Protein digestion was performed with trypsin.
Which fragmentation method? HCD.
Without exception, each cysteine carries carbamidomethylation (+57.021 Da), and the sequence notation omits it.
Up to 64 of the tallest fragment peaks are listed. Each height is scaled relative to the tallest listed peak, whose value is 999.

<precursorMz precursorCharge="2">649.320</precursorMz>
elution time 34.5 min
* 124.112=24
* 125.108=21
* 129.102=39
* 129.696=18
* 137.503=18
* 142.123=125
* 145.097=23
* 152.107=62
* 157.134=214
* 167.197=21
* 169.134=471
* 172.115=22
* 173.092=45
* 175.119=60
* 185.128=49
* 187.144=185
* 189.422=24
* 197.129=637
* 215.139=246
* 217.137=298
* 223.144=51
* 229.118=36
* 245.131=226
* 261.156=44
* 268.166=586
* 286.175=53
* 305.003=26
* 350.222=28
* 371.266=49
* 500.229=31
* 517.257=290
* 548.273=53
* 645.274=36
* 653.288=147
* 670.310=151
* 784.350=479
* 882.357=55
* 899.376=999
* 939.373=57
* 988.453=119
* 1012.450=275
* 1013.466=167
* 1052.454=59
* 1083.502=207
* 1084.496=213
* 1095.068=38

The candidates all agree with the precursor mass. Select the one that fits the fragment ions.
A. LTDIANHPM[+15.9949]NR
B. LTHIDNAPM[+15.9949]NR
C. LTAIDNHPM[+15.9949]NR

Answer C: LTAIDNHPM[+15.9949]NR. Matches (b and y ions) = 5 for A, 3 for B and 8 for C.

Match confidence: very likely
Alternatives: LTAIDNH[+15.9949]PMNR (long shot)
Peaks accounted for (first sequence): 175.119 is y1+ | 670.310 is y5+ | 784.350 is y6+ | 899.376 is y7+ | 1012.450 is y8+ | 1083.502 is y9+ | 215.139 is b2+ | 286.175 is b3+ | 653.288 is y5-NH3+ | 882.357 is y7-NH3+ | 197.129 is b2-H2O+ | 268.166 is b3-H2O+ | 187.144 is a2+ | 145.097 is TA-CO internal | 157.134 is AI-CO internal | 173.092 is TA internal | 185.128 is AI internal | 229.118 is ID internal